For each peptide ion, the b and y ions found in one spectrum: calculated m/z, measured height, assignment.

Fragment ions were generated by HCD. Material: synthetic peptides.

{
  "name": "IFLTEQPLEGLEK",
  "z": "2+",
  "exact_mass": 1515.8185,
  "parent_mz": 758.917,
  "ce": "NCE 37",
  "peak_list": {"147.113": [86, "y1"], "261.160": [999, "b2"], "276.155": [115, "y2"], "374.244": [61, "b3"], "389.239": [68, "y3"], "393.224": [23, "y7^2"], "446.261": [465, "y4"], "475.292": [33, "b4"], "575.304": [264, "y5"], "604.334": [13, "b5"], "688.388": [93, "y6"], "785.440": [921, "y7"], "913.499": [52, "y8"], "1042.542": [94, "y9"], "1143.589": [178, "y10"], "1256.673": [98, "y11"], "1403.742": [12, "y12"]}
}

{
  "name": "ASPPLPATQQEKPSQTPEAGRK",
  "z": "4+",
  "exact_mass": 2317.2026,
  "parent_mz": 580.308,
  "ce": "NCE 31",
  "peak_list": {"147.113": [91, "y1"], "159.076": [65, "b2"], "216.140": [25, "y4^2"], "256.129": [478, "b3"], "329.188": [784, "y6^2"], "353.182": [51, "b4"], "360.235": [47, "y3"], "379.711": [101, "y7^2"], "431.272": [192, "y4"], "466.266": [658, "b5"], "528.609": [22, "y14^3"], "535.783": [131, "y10^2"], "560.315": [146, "y5"], "562.292": [103, "y15^3"], "599.831": [77, "y11^2"], "618.322": [694, "y17^3"], "634.356": [188, "b7"], "656.017": [95, "y18^3"], "657.368": [999, "y6"], "664.352": [101, "y12^2"], "688.367": [219, "y19^3"], "716.875": [26, "b14^2"], "728.381": [183, "y13^2"], "735.404": [62, "b8"], "758.416": [122, "y7"], "780.904": [73, "b15^2"], "792.410": [100, "y14^2"], "831.428": [35, "b16^2"], "842.934": [121, "y15^2"], "863.462": [47, "b9"], "878.453": [63, "y16^2"], "926.979": [439, "y17^2"], "983.521": [32, "y18^2"], "1032.048": [24, "y19^2"], "1070.559": [86, "y10"]}
}

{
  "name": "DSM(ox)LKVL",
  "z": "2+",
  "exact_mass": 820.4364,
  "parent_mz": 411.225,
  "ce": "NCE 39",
  "peak_list": {"132.102": [999, "y1"], "203.066": [255, "b2"], "231.170": [264, "y2"], "310.196": [22, "y5^2"], "350.102": [936, "b3"], "359.265": [463, "y3"], "463.186": [74, "b4"], "472.349": [167, "y4"], "619.385": [65, "y5"], "690.349": [39, "b6"]}
}

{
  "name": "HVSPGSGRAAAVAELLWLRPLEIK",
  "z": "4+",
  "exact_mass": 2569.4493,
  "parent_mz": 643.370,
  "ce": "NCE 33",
  "peak_list": {"147.113": [520, "y1"], "237.135": [999, "b2"], "260.197": [454, "y2"], "283.140": [126, "b6^2"], "545.791": [126, "b12^2"], "581.310": [89, "b13^2"], "599.376": [103, "y5"], "640.908": [92, "y10^2"], "645.831": [400, "b14^2"], "702.373": [302, "b15^2"], "705.429": [58, "y11^2"], "749.771": [125, "y21^3"], "758.915": [57, "b16^2"], "771.094": [373, "b22^3"], "778.781": [674, "y22^3"], "811.804": [93, "y23^3"], "851.955": [103, "b17^2"], "868.561": [183, "y7"], "1054.641": [198, "y8"], "1156.137": [68, "b22^2"], "1167.725": [136, "y9"]}
}

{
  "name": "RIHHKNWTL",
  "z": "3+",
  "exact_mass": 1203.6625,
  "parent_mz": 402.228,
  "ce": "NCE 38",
  "peak_list": {"132.102": [450, "y1"], "204.129": [57, "b3^2"], "233.150": [169, "y2"], "270.192": [266, "b2"], "272.659": [138, "b4^2"], "336.706": [270, "b5^2"], "393.728": [207, "b6^2"], "407.251": [999, "b3"], "544.310": [697, "b4"], "672.405": [156, "b5"], "786.448": [76, "b6"]}
}

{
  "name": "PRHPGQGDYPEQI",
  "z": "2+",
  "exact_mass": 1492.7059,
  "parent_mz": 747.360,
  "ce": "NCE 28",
  "peak_list": {"254.161": [128, "b2"], "260.160": [134, "y2"], "391.220": [350, "b3"], "423.204": [90, "b8^2"], "486.256": [419, "y4"], "504.736": [150, "b9^2"], "553.262": [93, "b10^2"], "617.784": [313, "b11^2"], "649.319": [247, "y5"], "673.353": [83, "b6"], "681.813": [999, "b12^2"], "845.401": [421, "b8"], "1008.465": [560, "b9"], "1103.500": [237, "y10"], "1234.560": [197, "b11"]}
}

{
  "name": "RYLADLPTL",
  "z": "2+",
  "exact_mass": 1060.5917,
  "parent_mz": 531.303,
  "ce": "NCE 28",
  "peak_list": {"132.102": [62, "y1"], "233.150": [41, "y2"], "310.164": [6, "b5^2"], "320.172": [4, "b2"], "330.202": [311, "y3"], "366.706": [21, "b6^2"], "415.232": [20, "b7^2"], "433.256": [15, "b3"], "443.286": [10, "y4"], "465.756": [31, "b8^2"], "504.293": [22, "b4"], "619.320": [546, "b5"], "732.404": [999, "b6"], "930.504": [105, "b8"]}
}

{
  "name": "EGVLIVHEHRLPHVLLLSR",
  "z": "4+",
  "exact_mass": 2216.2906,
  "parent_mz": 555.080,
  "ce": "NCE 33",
  "peak_list": {"175.119": [233, "y1"], "187.071": [166, "b2"], "262.151": [70, "y2"], "286.140": [229, "b3"], "375.235": [133, "y3"], "399.224": [68, "b4"], "467.795": [80, "y8^2"], "488.319": [251, "y4"], "512.308": [60, "b5"], "536.314": [645, "y13^3"], "569.337": [443, "y14^3"], "601.403": [381, "y5"], "602.388": [260, "y10^2"], "607.032": [561, "y15^3"], "644.727": [217, "y16^3"], "670.917": [588, "y11^2"], "700.472": [193, "y6"], "735.439": [530, "y12^2"], "759.420": [150, "b13^2"], "803.968": [999, "y13^2"], "853.502": [611, "y14^2"], "910.044": [123, "y15^2"], "934.583": [104, "y8"]}
}

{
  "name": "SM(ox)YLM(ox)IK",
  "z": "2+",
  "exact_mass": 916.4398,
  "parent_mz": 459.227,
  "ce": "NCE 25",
  "peak_list": {"147.113": [59, "y1"], "235.075": [365, "b2"], "260.197": [54, "y2"], "342.193": [12, "y5^2"], "398.138": [67, "b3"], "407.232": [116, "y3"], "415.711": [119, "y6^2"], "511.222": [16, "b4"], "520.316": [201, "y4"], "658.258": [20, "b5"], "683.380": [999, "y5"], "771.342": [6, "b6"], "830.415": [18, "y6"]}
}

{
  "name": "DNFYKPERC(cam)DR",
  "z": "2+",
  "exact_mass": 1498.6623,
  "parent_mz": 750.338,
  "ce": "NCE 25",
  "peak_list": {"175.119": [343, "y1"], "230.077": [23, "b2"], "377.146": [47, "b3"], "450.177": [14, "y3"], "480.738": [23, "y7^2"], "540.209": [22, "b4"], "562.269": [32, "y8^2"], "606.278": [42, "y4"], "635.803": [29, "y9^2"], "663.283": [13, "b10^2"], "692.825": [999, "y10^2"], "832.373": [43, "y6"], "894.399": [28, "b7"], "1210.531": [25, "b9"], "1325.558": [342, "b10"]}
}

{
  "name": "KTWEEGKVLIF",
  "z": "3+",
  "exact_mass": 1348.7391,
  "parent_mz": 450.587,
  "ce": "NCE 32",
  "peak_list": {"166.086": [999, "y1"], "230.150": [54, "b2"], "279.170": [39, "y2"], "366.172": [63, "b6^2"], "416.229": [26, "b3"], "430.219": [20, "b7^2"], "479.753": [60, "b8^2"], "536.295": [215, "b9^2"], "545.272": [44, "b4"], "674.314": [56, "b5"], "731.336": [59, "b6"], "859.431": [168, "b7"], "958.499": [62, "b8"], "1071.583": [50, "b9"]}
}

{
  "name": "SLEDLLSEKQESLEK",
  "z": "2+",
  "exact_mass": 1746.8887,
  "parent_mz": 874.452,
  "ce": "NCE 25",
  "peak_list": {"147.113": [255, "y1"], "201.123": [148, "b2"], "276.155": [235, "y2"], "330.166": [63, "b3"], "389.239": [76, "y3"], "445.193": [439, "b4"], "476.271": [263, "y4"], "558.277": [358, "b5"], "595.817": [79, "y10^2"], "652.359": [351, "y11^2"], "671.361": [167, "b6"], "709.872": [302, "y12^2"], "733.373": [236, "y6"], "736.878": [58, "b13^2"], "758.393": [62, "b7"], "774.394": [498, "y13^2"], "801.399": [71, "b14^2"], "861.468": [183, "y7"], "887.436": [120, "b8"], "990.510": [283, "y8"], "1077.542": [999, "y9"], "1190.626": [472, "y10"], "1272.632": [172, "b11"], "1303.710": [143, "y11"], "1359.664": [63, "b12"], "1418.737": [136, "y12"], "1472.748": [143, "b13"], "1547.780": [114, "y13"], "1601.791": [212, "b14"]}
}

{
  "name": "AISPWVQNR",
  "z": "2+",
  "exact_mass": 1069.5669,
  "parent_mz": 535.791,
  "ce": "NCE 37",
  "peak_list": {"175.119": [363, "y1"], "185.128": [408, "b2"], "272.160": [83, "b3"], "289.162": [83, "y2"], "351.688": [24, "y5^2"], "400.214": [534, "y6^2"], "417.220": [425, "y3"], "443.730": [45, "y7^2"], "516.289": [999, "y4"], "702.368": [972, "y5"], "799.421": [851, "y6"], "886.453": [754, "y7"]}
}

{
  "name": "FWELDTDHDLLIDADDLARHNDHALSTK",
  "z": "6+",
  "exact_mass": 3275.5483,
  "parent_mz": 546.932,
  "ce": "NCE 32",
  "peak_list": {"147.113": [189, "y1"], "248.160": [95, "y2"], "328.690": [67, "y6^2"], "334.155": [537, "b2"], "335.193": [157, "y3"], "386.203": [20, "y7^2"], "417.218": [19, "y11^3"], "443.225": [34, "y8^2"], "448.277": [88, "y4"], "454.913": [78, "y12^3"], "463.198": [167, "b3"], "493.255": [152, "y13^3"], "511.754": [42, "y9^2"], "519.314": [137, "y5"], "522.725": [19, "b8^2"], "531.597": [278, "y14^3"], "555.276": [413, "y15^3"], "576.282": [50, "b4"], "580.238": [332, "b9^2"], "589.805": [73, "y10^2"], "593.619": [999, "y16^3"], "625.323": [263, "y11^2"], "631.313": [124, "y17^3"], "636.780": [138, "b10^2"], "656.373": [183, "y6"], "669.008": [15, "y18^3"], "681.865": [196, "y12^2"], "691.309": [18, "b5"], "739.379": [218, "y13^2"], "771.400": [48, "y7"], "796.892": [350, "y14^2"], "832.411": [123, "y15^2"], "885.442": [34, "y8"], "889.924": [225, "y16^2"], "946.466": [16, "y17^2"], "1022.501": [17, "y9"], "1159.469": [115, "b9"], "1272.553": [190, "b10"], "1385.637": [24, "b11"]}
}